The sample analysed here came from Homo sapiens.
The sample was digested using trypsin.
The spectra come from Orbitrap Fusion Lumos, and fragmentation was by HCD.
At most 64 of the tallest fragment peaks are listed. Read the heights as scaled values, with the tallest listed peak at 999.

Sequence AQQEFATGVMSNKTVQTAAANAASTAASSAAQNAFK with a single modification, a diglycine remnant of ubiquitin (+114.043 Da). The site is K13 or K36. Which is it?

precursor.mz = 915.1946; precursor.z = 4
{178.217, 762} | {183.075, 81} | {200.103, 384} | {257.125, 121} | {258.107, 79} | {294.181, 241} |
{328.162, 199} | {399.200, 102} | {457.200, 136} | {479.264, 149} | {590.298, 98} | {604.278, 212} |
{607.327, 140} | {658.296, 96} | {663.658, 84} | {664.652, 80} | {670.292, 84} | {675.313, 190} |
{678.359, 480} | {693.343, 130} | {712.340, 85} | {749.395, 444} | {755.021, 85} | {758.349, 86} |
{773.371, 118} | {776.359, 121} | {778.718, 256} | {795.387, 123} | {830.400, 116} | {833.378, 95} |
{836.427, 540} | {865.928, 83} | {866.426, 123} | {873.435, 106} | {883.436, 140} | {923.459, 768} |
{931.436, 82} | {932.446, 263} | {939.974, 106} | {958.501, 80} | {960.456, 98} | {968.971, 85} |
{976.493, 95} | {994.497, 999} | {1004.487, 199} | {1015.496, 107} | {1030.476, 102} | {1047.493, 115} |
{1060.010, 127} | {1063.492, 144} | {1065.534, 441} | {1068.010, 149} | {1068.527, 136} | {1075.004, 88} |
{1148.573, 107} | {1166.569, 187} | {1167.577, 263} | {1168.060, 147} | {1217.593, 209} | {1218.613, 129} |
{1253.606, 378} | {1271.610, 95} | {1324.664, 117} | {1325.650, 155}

With the modification at K13, the peptide reads AQQEFATGVMSNK(+114.04)TVQTAAANAASTAASSAAQNAFK. The observation of y8 at 836.427, y9 at 923.459 and y10 at 994.497 is consistent with K13 and inconsistent with K36.

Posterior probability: 99%
Peak annotations: 994.497 [y10], 923.459 [y9], 836.427 [y8], 678.359 [y6], 749.395 [y7], 1065.534 [y11], 200.103 [b2], 1253.606 [y13], 932.446 [b9], 1167.577 [b22^2+], 294.181 [y2], 604.278 [b5], 328.162 [b3], 675.313 [b6], 1166.569 [y12], 479.264 [y4], 1068.010 [y23-NH3^2+], 1063.492 [b10], 607.327 [y5], 457.200 [b4], 795.387 [b14-H2O^2+], 776.359 [b7], 257.125 [int(QQ)], 1324.664 [y14], 1148.573 [y12-H2O], 590.298 [y5-NH3], 976.493 [y21^2+], 833.378 [b8], 1075.004 [b20^2+], 758.349 [b7-H2O], 183.075 [b2-NH3], 258.107 [int(QE)]